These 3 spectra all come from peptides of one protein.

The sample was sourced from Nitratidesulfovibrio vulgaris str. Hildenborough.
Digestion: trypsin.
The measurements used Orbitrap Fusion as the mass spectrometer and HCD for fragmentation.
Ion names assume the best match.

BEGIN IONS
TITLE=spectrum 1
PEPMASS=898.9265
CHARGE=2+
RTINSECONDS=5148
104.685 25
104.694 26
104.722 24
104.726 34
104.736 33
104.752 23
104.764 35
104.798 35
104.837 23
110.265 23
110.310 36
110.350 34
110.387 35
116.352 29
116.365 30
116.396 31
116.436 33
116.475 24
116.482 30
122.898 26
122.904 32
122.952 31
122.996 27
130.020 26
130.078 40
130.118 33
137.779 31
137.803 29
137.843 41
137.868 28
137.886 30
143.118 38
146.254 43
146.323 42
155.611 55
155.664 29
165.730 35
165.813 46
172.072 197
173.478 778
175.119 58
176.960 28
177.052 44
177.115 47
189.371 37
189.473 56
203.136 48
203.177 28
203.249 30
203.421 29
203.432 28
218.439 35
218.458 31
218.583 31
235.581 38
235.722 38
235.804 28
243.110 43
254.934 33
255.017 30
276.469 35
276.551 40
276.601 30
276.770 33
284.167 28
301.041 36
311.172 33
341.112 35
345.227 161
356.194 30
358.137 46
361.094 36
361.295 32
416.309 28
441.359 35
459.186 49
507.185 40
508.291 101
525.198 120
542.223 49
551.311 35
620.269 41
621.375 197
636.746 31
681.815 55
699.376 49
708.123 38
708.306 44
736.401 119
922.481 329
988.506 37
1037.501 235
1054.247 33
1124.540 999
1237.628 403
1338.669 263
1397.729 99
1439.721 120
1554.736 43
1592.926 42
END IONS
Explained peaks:
y(1) +R 175.119
y(3) +GL 345.227
y(4) +Y 508.291
y(5) +L 621.375
y(6) +D 736.401
y(7) +W 922.481
y(8) +D 1037.501
y(9) +S 1124.540
y(10) +I 1237.628
y(11) +T 1338.669
y(12) +T 1439.721
y(13) +D 1554.736
b(2) +GN 172.072
b(3) +A 243.110
b(4) +D 358.137
b(5) +T 459.186
b(4)-NH3 341.112
b(6)-H2O 542.223
Putative IDs: {"GNADTTISDWDLYGLR": 0.99}

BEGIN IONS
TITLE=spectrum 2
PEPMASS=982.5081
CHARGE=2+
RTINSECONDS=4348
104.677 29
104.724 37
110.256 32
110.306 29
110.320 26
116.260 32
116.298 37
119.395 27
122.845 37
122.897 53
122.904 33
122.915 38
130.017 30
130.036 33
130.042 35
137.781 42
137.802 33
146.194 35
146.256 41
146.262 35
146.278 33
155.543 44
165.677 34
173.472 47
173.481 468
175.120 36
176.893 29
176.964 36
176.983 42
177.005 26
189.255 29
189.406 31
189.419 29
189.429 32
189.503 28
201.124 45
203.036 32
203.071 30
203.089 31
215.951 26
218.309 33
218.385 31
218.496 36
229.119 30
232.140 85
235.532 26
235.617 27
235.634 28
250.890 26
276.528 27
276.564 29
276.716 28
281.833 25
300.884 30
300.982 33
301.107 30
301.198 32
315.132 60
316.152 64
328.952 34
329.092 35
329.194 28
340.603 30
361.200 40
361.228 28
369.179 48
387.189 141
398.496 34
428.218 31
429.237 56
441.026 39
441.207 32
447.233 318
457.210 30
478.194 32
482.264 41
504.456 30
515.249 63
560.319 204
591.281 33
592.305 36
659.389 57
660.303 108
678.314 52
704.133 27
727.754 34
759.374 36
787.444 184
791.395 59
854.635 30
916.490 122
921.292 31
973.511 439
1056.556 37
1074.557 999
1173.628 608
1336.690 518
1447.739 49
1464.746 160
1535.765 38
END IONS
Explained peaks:
y(1) +R 175.120
y(2) +G 232.140
y(4) +SQ 447.233
y(5) +L 560.319
y(6) +V 659.389
y(7) +Q 787.444
y(8) +E 916.490
y(9) +G 973.511
y(10) +T 1074.557
y(11) +V 1173.628
y(12) +Y 1336.690
y(13) +Q 1464.746
b(2) +LS 201.124
b(4) +LD 429.237
b(7) +AQY 791.395
y(10)-H2O 1056.556
b(5)-H2O 482.264
int. LD 229.119
int. DAQ 315.132
int. SLD 316.152
int. SLDA 387.189
int. LDAQ 428.218
int. DAQY 478.194
Putative IDs: {"LSLDAQYVTGEQVLSQGR": 0.99}

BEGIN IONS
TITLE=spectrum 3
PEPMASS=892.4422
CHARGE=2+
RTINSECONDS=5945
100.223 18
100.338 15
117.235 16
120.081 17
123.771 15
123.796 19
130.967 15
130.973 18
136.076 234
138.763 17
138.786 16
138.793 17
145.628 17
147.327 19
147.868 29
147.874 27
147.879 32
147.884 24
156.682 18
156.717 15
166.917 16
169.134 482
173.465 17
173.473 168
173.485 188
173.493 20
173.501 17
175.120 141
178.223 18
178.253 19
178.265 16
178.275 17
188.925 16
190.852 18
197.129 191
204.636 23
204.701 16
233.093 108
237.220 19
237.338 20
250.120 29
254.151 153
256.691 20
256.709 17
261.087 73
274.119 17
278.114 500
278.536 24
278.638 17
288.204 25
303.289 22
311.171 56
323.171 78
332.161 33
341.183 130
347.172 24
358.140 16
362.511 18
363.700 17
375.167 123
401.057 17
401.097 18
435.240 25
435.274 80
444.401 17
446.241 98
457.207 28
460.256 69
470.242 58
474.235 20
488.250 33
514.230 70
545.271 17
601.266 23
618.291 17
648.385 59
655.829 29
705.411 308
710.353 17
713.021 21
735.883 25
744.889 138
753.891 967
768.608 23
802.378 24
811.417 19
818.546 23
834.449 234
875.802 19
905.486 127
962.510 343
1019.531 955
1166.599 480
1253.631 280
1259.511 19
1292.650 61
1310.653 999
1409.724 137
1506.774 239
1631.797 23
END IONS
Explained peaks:
y(1) +R 175.120
y(2) +I 288.204
y(3) +F 435.274
y(6) +GGV 648.385
y(7) +G 705.411
y(8) +E 834.449
y(9) +A 905.486
y(10) +G 962.510
y(11) +G 1019.531
y(12) +F 1166.599
y(13) +S 1253.631
y(14) +G 1310.653
y(14)++ 655.829
y(15) +V 1409.724
y(16) +P 1506.774
y(16)++ 753.891
b(2) +YN 278.114
b(3) +P 375.167
b(4) +V 474.235
b(6) +GS 618.291
y(14)-H2O 1292.650
y(16)-H2O++ 744.889
b(2)-NH3 261.087
b(3)-NH3 358.140
b(4)-NH3 457.207
b(5)-NH3 514.230
b(6)-NH3 601.266
a(2) 250.120
a(3) 347.172
a(4) 446.241
int. PV-CO 169.134
int. PV 197.129
int. PVG 254.151
int. NPV 311.171
int. PVGS 341.183
int. PVGSF 488.250
int. PVGSFG 545.271
immonium F 120.081
immonium Y 136.076
Putative IDs: {"YNPVGSFGGAEGGGVFIR": 0.99}

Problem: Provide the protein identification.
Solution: TonB-dependent receptor (DVU_0100, Q72FW3).

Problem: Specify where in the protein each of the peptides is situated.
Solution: YNPVGSFGGAEGGGVFIR (89-106), GNADTTISDWDLYGLR (307-322), LSLDAQYVTGEQVLSQGR (563-580).

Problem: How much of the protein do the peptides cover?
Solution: 8% coverage, from 52 of 649 residues.